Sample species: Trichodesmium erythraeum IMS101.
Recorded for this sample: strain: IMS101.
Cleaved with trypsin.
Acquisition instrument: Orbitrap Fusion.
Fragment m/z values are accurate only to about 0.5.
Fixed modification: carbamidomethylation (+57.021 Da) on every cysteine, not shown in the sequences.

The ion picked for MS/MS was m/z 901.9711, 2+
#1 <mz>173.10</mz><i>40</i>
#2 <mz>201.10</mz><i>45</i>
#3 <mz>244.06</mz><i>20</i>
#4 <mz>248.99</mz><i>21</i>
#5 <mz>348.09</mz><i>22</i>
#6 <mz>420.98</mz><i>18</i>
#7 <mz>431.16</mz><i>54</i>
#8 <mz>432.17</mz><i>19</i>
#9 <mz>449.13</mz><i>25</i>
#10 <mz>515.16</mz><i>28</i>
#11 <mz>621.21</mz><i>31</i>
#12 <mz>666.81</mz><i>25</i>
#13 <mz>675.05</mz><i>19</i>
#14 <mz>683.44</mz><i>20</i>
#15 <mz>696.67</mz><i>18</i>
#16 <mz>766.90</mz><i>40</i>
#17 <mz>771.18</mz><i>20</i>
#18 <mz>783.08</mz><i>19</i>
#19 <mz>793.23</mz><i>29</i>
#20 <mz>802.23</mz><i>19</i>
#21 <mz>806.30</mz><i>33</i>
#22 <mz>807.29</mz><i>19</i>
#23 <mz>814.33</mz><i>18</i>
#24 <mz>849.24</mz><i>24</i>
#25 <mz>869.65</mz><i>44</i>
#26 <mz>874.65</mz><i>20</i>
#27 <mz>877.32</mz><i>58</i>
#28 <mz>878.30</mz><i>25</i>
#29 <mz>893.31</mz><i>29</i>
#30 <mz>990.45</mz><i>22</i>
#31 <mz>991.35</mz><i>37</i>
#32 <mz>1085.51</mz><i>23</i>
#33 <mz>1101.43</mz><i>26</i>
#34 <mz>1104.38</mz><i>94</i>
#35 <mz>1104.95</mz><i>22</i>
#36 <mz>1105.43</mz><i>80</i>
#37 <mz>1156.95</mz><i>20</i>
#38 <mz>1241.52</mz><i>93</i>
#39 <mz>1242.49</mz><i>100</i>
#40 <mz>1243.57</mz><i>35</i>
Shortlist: {"TVFTIHNLAYQGPWR": 0.99}
Modified residues: none
Molecular formula: C85H123N23O21
Calculated monoisotopic mass: 1801.9264 Da
Intensity explained: 45%
Protein match: Glycogen synthase (glgA, Q113E3)
Species: Trichodesmium erythraeum
Observed mass: 1801.928 Da
Interpreted peaks:
a2 173.10
b2 201.10
b3 348.09
b4-H2O 431.16
b4-H2O M+1 432.17
b4 449.13
y4 515.16
y10^2 621.21
y6 806.30
y6 M+1 807.29
y7 877.32
y7 M+1 878.30
y8 990.45
y9 1104.38
y10 1241.52